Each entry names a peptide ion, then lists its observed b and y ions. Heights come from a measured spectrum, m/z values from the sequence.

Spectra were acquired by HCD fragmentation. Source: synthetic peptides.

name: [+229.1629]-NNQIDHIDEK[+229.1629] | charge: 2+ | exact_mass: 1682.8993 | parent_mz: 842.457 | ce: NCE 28
344.213 [8] <b1> / 376.276 [24] <y1> / 458.256 [11] <b2> / 505.318 [86] <y2> / 586.315 [16] <b3> / 620.345 [19] <y3> / 670.854 [7] <y9^2> / 699.399 [19] <b4>
733.429 [10] <y4> / 814.426 [100] <b5> / 870.488 [95] <y5> / 951.485 [18] <b6> / 985.515 [22] <y6> / 1064.569 [10] <b7> / 1098.599 [10] <y7> / 1179.596 [54] <b8>
1226.658 [5] <y8> / 1308.638 [9] <b9> / 1340.701 [6] <y9>

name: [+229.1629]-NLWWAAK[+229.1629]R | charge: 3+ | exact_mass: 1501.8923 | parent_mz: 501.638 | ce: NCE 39
175.119 [70] <y1> / 266.692 [4] <y2^2> / 302.211 [7] <y3^2> / 337.729 [11] <y4^2> / 344.213 [55] <b1> / 430.769 [12] <y5^2> / 457.297 [100] <b2> / 523.808 [23] <y6^2>
532.377 [3] <y2> / 580.351 [23] <y7^2> / 603.414 [7] <y3> / 643.377 [89] <b3> / 664.898 [45] <b7^2> / 829.456 [13] <b4> / 860.530 [12] <y5> / 900.493 [9] <b5>
971.530 [5] <b6> / 1046.610 [5] <y6> / 1159.694 [1] <y7>

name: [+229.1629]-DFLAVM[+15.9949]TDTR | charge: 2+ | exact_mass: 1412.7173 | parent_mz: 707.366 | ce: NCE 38
175.119 [10] <y1> / 276.167 [100] <y2> / 345.197 [17] <b1> / 391.194 [4] <y3> / 492.266 [10] <b2> / 605.350 [10] <b3> / 676.387 [16] <b4> / 775.455 [6] <b5>

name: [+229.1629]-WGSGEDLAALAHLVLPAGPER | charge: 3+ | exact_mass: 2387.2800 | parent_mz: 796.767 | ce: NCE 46
175.119 [22] <y1> / 401.214 [3] <y3> / 416.250 [11] <b1> / 458.236 [8] <y4> / 473.271 [7] <b2> / 529.273 [3] <y5> / 560.303 [12] <b3> / 617.324 [7] <b4>
626.326 [33] <y6> / 719.370 [2] <b12^2> / 739.410 [15] <y7> / 746.367 [10] <b5> / 838.478 [28] <y8> / 861.394 [100] <b6> / 951.562 [20] <y9> / 974.478 [21] <b7>
1045.515 [25] <b8> / 1088.621 [7] <y10> / 1116.552 [23] <b9> / 1159.658 [5] <y11> / 1229.636 [6] <b10> / 1300.673 [6] <b11>

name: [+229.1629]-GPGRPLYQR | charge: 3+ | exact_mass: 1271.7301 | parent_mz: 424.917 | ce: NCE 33
175.119 [51] <y1> / 287.192 [21] <b1> / 299.187 [100] <b4^2> / 303.178 [5] <y2> / 338.692 [24] <y5^2> / 404.256 [23] <b6^2> / 441.266 [25] <b3> / 466.241 [29] <y3>
485.787 [43] <b7^2> / 493.780 [12] <y8^2> / 549.817 [41] <b8^2> / 579.325 [18] <y4> / 676.378 [86] <y5>

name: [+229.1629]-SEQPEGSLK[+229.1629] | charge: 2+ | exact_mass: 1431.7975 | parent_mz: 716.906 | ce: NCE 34
317.202 [21] <b1> / 376.276 [52] <y1> / 430.258 [6] <y6^2> / 446.245 [64] <b2> / 489.360 [14] <y2> / 574.303 [97] <b3> / 576.392 [12] <y3> / 633.413 [38] <y4>
671.356 [5] <b4> / 762.456 [7] <y5> / 800.399 [25] <b5> / 857.420 [7] <b6> / 859.509 [100] <y6> / 944.452 [13] <b7> / 987.567 [14] <y7> / 1116.610 [10] <y8>

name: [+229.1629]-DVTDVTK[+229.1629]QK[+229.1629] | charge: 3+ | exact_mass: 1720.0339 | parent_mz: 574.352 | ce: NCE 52
345.197 [100] <b1> / 376.276 [31] <y1> / 444.266 [22] <b2> / 504.334 [19] <y2> / 531.358 [3] <y5^2> / 545.313 [12] <b3> / 660.340 [82] <b4> / 759.409 [10] <b5>
860.456 [7] <b6>

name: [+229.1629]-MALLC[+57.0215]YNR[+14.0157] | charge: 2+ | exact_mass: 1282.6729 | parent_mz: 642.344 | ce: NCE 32
189.135 [95] <y1> / 303.178 [6] <y2> / 361.211 [88] <b1> / 432.248 [69] <b2> / 466.241 [14] <y3> / 545.332 [95] <b3> / 626.271 [24] <y4> / 658.416 [100] <b4>
739.356 [36] <y5> / 818.447 [68] <b5> / 852.440 [33] <y6> / 923.477 [75] <y7> / 981.510 [20] <b6> / 1095.553 [32] <b7>